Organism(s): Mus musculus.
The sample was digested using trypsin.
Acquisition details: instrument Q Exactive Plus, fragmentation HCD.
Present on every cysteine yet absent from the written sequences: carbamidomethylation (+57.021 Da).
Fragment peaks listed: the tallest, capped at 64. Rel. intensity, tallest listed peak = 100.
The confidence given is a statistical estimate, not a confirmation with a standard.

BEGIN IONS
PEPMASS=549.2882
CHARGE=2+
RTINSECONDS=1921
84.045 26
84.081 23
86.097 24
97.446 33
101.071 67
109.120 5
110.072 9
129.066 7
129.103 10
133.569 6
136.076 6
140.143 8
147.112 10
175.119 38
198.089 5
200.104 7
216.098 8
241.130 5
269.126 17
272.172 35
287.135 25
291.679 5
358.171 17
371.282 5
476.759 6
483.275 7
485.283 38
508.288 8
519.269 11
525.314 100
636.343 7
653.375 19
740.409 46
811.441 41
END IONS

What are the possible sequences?
ASQASQPPGVR 99%

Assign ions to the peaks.
84.045 (imm. Q-NH3), 101.071 (imm. Q), 175.119 (y1+), 198.089 (int SQ-H2O), 200.104 (int QA), 216.098 (int SQ), 269.126 (b3-H2O+), 287.135 (b3+), 358.171 (b4+), 508.288 (y5-NH3+), 525.314 (y5+), 636.343 (y6-NH3+), 653.375 (y6+), 740.409 (y7+), 811.441 (y8+)

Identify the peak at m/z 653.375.
m/z 653.375: y6+, the last 6 residues (QPPGVR), charge 1+.

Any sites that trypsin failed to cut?
Count: 0.

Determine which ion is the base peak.
At m/z 525.314 the ion is y5+, which denotes the last 5 residues (PPGVR), charge 1+.

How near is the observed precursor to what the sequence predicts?
The error is -0.6 ppm, given a calculated m/z of 549.2885.